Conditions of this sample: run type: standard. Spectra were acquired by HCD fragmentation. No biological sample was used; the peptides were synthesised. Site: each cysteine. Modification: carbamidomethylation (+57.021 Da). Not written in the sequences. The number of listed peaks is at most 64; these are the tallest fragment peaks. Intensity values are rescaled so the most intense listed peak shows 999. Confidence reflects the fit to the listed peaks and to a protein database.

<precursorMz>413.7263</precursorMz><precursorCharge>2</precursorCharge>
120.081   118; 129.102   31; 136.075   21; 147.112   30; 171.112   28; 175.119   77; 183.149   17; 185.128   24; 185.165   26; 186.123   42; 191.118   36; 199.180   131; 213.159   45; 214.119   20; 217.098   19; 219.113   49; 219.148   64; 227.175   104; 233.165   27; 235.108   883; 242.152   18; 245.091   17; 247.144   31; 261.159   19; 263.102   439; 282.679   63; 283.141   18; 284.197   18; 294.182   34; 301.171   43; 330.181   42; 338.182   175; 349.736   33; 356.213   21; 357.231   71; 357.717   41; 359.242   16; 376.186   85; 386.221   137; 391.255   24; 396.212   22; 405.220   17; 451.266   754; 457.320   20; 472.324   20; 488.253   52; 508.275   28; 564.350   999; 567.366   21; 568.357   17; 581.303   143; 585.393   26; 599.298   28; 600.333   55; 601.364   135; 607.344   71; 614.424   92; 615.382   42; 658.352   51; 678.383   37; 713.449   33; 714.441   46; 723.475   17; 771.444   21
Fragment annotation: y1 +R (175.119) | y2 +Y (338.182) | y3 +I (451.266) | y4 +I (564.350) | y4^2+ (282.679) | y5^2+ +F (356.213) | b2 +DF (263.102) | b3 +I (376.186) | b2-H2O (245.091) | a2 (235.108) | int. II-CO (199.180) | int. II (227.175) | int. FI-CO (233.165) | int. FI (261.159) | immonium F (120.081) | immonium Y (136.075)
Rank 1: DFIIYR
Confidence: 95%
Modifications: none
Formula: C40H59N9O10
Precursor error: -0.5 ppm
Share of listed intensity explained: 67%
Bond coverage: 5 of 5
Observed mass: 825.438 Da
Stretches of unproven order: none